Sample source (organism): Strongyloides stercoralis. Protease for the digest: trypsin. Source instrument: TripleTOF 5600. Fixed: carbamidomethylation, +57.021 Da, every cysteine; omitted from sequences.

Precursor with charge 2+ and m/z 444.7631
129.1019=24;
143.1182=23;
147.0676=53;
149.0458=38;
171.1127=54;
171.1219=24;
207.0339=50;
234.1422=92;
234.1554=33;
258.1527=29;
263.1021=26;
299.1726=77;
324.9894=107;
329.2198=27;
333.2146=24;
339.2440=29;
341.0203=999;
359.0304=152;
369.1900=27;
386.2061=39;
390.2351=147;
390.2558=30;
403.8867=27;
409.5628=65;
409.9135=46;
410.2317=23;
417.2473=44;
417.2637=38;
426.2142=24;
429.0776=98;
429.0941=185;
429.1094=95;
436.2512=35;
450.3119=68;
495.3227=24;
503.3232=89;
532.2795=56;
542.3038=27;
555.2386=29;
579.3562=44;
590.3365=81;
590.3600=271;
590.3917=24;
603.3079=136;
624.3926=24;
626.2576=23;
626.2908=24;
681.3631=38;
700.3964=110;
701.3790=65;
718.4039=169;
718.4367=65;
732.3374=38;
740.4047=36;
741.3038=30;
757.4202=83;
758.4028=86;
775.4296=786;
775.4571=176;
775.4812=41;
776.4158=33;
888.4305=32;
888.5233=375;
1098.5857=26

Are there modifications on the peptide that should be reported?
No modifications to list.

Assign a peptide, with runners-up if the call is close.
IGQSLGVSK
Posterior probability: 0.99

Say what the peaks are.
y1-H2O 129.1019; a2 143.1182; b2 171.1127; y2 234.1422; b3 299.1726; y3 333.2146; b4 386.2061; y4 390.2351; p-NH3²⁺ 436.2512; y5 503.3232; y6 590.3600; y7-H2O 700.3964; y7-NH3 701.3790; y7 718.4039; y8-H2O 757.4202; y8-NH3 758.4028; y8 775.4296; p 888.5233

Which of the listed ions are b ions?
b2, b3 and b4.

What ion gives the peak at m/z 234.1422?
m/z 234.1422 = y2; the last 2 residues (SK), charge 1+.

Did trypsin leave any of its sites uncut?
The peptide contains none.